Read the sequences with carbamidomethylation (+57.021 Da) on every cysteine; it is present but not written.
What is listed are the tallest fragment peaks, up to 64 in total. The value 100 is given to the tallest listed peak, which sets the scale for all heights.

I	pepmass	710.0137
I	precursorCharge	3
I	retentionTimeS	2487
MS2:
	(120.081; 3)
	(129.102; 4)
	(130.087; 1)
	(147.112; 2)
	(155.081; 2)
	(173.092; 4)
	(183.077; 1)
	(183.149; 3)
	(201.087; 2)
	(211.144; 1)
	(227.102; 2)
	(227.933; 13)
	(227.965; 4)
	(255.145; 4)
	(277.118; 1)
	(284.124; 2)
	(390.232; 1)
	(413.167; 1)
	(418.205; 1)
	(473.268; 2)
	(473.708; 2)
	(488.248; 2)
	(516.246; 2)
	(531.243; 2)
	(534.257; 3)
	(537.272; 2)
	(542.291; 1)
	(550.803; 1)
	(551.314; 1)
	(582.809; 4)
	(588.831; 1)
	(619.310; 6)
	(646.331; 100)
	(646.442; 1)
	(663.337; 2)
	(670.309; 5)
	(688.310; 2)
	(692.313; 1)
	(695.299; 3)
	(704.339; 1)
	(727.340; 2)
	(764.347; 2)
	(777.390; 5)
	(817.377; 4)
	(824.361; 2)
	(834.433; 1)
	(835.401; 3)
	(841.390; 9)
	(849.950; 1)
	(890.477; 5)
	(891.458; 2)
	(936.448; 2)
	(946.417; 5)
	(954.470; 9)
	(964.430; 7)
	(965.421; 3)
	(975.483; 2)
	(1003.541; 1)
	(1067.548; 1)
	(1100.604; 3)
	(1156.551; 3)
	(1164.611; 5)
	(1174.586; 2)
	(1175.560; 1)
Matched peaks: y7 (954.47) | y6 (841.39) | b8 (964.43) | b8-H2O (946.42) | y7-CH4SO (890.48) | y6-CH4SO (777.39) | y9 (1164.61) | b6-H2O (670.31) | y1-H2O (129.10) | a2 (173.09) | b7-H2O (817.38) | y9++ (582.81) | y9-CH4SO (1100.60) | imm(F) (120.08) | b10-H2O (1156.55) | internal EKEF (534.26) | b6 (688.31) | y5 (727.34) | y6-NH3 (824.36) | b3-H2O (284.12) | b2 (201.09) | b9++ (531.24) | y7-H2O (936.45) | b8-H2O++ (473.71) | y1 (147.11) | y4 (537.27) | y8 (1067.55) | b4-H2O (413.17) | b2-H2O (183.08) | y3 (390.23) | parent-NH3+++ (704.34) | y1-NH3 (130.09) | internal LNW(+3.99) (418.21)
Best match: EATEKEFEPLLNW(+3.99)M(+15.99)KDK
Assignment confidence: 90%
PTMs: oxidation to kynurenine on W13 and oxidation on M14 | Molecular formula: C94H146N22O32S | Monoisotopic mass: 2127.0194 Da | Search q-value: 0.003 | Neutral mass: 2127.019 Da | Residues whose order the peaks leave open: E1-A2, T3-E6, F7-E8, K15-D16

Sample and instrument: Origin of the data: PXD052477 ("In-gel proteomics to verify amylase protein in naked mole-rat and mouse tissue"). Species in the dataset: Mus musculus and Heterocephalus glaber. Experimental condition: extract: in-gel tryptic digest. Proteins were subjected to digestion with trypsin. Peptides were fragmented with HCD and the spectra were recorded on Orbitrap Exploris 480.